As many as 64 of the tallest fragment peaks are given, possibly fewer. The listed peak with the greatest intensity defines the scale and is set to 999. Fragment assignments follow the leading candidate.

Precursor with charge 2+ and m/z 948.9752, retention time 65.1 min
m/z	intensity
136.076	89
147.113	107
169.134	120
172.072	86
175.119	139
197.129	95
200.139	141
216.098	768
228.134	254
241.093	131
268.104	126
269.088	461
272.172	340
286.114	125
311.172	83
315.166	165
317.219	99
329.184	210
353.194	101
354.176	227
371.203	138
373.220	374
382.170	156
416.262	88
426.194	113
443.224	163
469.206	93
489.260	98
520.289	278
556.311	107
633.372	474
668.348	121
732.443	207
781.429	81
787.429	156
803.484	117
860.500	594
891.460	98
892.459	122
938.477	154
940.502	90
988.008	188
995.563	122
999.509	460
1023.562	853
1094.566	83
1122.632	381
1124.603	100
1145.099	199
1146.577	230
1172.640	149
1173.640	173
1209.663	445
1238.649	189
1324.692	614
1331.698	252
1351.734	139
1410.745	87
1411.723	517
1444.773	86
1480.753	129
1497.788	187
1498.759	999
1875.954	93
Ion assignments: y1 (175.119), y2 (272.172), y3 (373.220), y4 (520.289), y5 (633.372), y6 (732.443), y7 (803.484), y8 (860.500), y9 (1023.562), y10 (1122.632), y11 (1209.663), y12 (1324.692), y13 (1411.723), y14 (1498.759), b2 (172.072), b4 (286.114), y14-H2O (1480.753), b4-H2O (268.104), b4-NH3 (269.088), b5-NH3 (382.170), b6-NH3 (469.206), GGI internal (228.134), GGIS internal (315.166), imm. Y (136.076)
Best match: GNGGISSN[+0.9840]SVYGAVLFTPR
Confidence in the match: 0.98
Calculated mass: 1895.9377 Da; Precursor error: -1.0 ppm; Intensity explained: 56%; Bonds covered: 16 of 18; Order taken from the database: G1-N2

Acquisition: The analysed material came from Maribacter sp. MAR_2009_72. The sample: strain: MAR_2009_72 (DSM 29384); material: cells; medium: HaHa_100V with 0.3 g/L casamino acids; treatment: galactose; dose: 2 g/L; time: harvest at OD600 0.25. Digested with trypsin. The instrument was Q Exactive HF, and the fragmentation method was HCD.